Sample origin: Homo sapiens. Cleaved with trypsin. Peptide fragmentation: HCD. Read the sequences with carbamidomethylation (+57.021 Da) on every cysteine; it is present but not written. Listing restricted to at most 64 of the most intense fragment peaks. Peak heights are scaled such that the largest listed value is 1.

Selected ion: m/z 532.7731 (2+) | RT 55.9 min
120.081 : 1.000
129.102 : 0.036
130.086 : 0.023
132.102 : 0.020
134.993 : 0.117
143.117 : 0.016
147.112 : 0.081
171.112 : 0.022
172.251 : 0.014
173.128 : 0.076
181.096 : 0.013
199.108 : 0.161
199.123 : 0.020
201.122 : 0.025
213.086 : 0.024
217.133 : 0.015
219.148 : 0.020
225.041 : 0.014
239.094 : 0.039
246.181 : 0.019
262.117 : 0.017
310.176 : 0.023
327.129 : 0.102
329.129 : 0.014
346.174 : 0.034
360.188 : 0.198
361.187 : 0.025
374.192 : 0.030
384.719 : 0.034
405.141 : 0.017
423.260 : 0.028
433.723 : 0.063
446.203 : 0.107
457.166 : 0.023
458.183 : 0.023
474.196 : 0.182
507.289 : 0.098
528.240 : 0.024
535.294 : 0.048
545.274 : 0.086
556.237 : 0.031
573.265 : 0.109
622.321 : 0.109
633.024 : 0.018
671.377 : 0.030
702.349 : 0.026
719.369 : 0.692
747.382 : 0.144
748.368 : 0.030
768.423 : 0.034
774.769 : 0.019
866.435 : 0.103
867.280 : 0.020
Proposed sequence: [+42.0106]-GVFPDNFVK (confidence 99%)
Molecular formula: C51H73N11O14; Theoretical neutral mass: 1063.5338 Da; Intensity explained: 73%; Cleavages seen: 6 of 8; Protein match: SH3 domain-containing kinase-binding protein 1 (SH3KBP1, Q96B97); Position in protein: 316-324; Protein's organism: Homo sapiens; Measured neutral mass: 1063.532 Da
Peak labels: 147.112: y1, 246.181: y2, 507.289: y4, 622.321: y5, 719.369: y6, 360.188: y6^2, 866.435: y7, 433.723: y7^2, 199.108: b2, 346.174: b3, 129.102: y1-H2O, 130.086: y1-NH3, 702.349: y6-NH3, 181.096: b2-H2O, 171.112: a2, 213.086: int PD, 262.117: int NF, 327.129: int PDN, 361.187: int NFV, 474.196: int FPDN, 573.265: int PDNFV, 120.081: F immonium